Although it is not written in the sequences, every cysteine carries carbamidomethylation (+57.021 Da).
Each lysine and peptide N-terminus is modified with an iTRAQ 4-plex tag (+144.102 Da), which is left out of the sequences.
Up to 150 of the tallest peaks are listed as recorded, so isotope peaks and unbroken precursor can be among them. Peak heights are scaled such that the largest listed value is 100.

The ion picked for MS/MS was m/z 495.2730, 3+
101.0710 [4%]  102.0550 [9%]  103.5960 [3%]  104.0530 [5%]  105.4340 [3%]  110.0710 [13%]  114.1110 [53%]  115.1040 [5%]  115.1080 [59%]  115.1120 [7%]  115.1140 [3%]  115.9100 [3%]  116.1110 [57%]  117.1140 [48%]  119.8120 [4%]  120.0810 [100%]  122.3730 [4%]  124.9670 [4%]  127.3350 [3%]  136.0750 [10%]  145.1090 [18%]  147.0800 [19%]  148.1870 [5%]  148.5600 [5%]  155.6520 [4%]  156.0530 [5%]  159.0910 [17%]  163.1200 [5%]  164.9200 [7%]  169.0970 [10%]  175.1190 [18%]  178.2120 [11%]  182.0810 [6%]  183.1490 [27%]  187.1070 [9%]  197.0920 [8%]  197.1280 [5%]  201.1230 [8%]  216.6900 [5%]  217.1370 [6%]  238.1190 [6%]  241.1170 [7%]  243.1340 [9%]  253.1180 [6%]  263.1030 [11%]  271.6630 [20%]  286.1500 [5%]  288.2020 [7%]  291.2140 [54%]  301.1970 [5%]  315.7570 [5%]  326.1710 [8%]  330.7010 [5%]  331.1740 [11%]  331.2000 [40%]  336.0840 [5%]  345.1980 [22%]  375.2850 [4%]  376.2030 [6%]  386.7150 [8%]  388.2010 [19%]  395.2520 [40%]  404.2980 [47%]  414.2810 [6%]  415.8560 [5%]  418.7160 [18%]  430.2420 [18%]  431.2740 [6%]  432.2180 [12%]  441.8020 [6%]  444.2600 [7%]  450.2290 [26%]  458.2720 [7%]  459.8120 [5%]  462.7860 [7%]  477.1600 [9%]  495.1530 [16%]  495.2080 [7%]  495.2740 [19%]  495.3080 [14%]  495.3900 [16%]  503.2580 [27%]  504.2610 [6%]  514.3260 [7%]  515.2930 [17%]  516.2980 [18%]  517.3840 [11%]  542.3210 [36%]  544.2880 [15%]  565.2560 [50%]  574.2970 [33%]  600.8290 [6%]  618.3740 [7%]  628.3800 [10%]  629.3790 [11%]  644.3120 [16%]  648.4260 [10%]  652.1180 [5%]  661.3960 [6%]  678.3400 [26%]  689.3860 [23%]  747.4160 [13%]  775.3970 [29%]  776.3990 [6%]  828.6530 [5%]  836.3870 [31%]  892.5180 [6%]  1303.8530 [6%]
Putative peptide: SAEAAFDMLLK
Match confidence: 0.99
Mods: only the fixed ones; Protein's organism: Mus musculus
Interpreted peaks:
- 120.0810: imm. F
- 115.1080: reporter ion
- 116.1110: reporter ion
- 291.2140: y1
- 114.1110: reporter ion
- 117.1140: reporter ion
- 404.2980: y2
- 574.2970: b5
- 836.3870: b7
- 503.2580: b4
- 495.2740: p+++
- 145.1090: whole tag
- 432.2180: b3
- 517.3840: y3
- 648.4260: y4
- 102.0550: imm. E
- 115.1120: reporter ion
- 504.2610: b4 isotope
- 892.5180: y6-H2O
- 104.0530: imm. M
- 115.1040: reporter ion
- 115.1140: reporter ion

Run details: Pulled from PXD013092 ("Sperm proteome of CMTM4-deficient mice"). The specimen is from Mus musculus. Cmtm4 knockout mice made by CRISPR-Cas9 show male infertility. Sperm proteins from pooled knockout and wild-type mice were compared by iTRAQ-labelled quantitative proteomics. Proteolysis was carried out with trypsin. Measurements were performed with Q Exactive as the instrument.